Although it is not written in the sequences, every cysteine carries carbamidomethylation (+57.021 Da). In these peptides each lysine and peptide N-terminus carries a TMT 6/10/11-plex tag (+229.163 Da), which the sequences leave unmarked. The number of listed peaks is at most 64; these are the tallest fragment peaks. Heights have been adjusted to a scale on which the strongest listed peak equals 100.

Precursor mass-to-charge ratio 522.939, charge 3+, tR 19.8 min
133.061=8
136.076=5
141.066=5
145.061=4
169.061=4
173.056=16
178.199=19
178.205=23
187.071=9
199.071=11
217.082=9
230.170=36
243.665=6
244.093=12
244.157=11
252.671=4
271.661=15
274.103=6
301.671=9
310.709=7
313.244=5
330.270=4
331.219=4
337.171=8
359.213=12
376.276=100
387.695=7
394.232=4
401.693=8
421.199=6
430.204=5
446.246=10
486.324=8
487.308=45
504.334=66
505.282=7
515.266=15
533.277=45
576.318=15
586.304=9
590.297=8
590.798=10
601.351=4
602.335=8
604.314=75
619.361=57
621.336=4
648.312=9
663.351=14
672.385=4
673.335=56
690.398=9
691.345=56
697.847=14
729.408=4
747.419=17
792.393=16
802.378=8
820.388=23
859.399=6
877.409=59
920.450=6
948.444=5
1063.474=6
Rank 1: ESSASEGADQK
Estimated probability: 99%
Chemical formula: C58[13C]8H109N15[15N]2O26 | Share of listed intensity explained: 82% | Precursor neutral mass: 1565.795 Da
Identified fragments: 169.061 -> int. EG-H2O, 187.071 -> int. EG, 199.071 -> int. SE-H2O, 217.082 -> int. SE, 230.170 -> cleaved tag, 244.093 -> int. DQ, 244.157 -> y2-NH3^2, 252.671 -> y2^2, 274.103 -> int. SEG, 301.671 -> y3-NH3^2, 331.219 -> a1, 359.213 -> b1, 376.276 -> y1, 446.246 -> b2, 486.324 -> y2-H2O, 487.308 -> y2-NH3, 504.334 -> y2, 505.282 -> a3, 515.266 -> b3-H2O, 533.277 -> b3, 576.318 -> a4, 586.304 -> b4-H2O, 601.351 -> y3-H2O, 602.335 -> y3-NH3, 604.314 -> b4, 619.361 -> y3, 663.351 -> a5, 672.385 -> y4-H2O, 673.335 -> b5-H2O, 690.398 -> y4, 691.345 -> b5, 729.408 -> y5-H2O, 747.419 -> y5, 792.393 -> a6, 802.378 -> b6-H2O, 820.388 -> b6, 859.399 -> b7-H2O, 877.409 -> b7, 920.450 -> a8, 948.444 -> b8, 1063.474 -> b9

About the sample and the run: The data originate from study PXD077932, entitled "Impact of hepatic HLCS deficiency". Sample: Mus musculus. The sample: run type: fraction series; material: liver; genotype: Hlcs floxed; time: 24 h fasted; tmt mix: eGFP-injected control and iCre-injected Hlcs liver knockout; fraction: 3. Enzyme: trypsin. MS instrument: Orbitrap Fusion Lumos | fragmentation: HCD.